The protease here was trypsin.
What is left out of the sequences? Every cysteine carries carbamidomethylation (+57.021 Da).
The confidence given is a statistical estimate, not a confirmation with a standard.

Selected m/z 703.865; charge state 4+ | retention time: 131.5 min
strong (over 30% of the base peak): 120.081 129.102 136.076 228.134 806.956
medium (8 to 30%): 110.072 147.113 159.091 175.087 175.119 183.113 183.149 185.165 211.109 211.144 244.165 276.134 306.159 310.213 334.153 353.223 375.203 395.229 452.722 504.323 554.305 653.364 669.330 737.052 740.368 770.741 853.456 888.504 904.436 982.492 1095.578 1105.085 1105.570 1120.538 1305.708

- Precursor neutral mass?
  It comes to 2811.431 Da, via (m/z − 1.00728) × 4.

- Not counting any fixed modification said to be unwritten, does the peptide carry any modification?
  Yes. The peptide carries the following: oxidation on M8.

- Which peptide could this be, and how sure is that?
  LNFQTPGM[Oxidation]ASHPPIPILELADHIER (0.99)

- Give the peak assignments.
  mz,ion
120.081,immonium F
228.134,b2
806.956,y14++
183.149,int PI-CO
554.305,y4
1305.708,y11
211.144,int PI
110.072,immonium H
737.052,y20+++
853.456,y7
653.364,y11++
740.368,y6
982.492,y8
175.119,y1
276.134,int FQ
669.330,y5
1095.578,y9
375.203,b3
1105.085,y20++
211.109,b2-NH3
770.741,y21+++

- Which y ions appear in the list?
  y1, y4, y5, y6, y7, y8, y9, y11, y14, y20 and y21.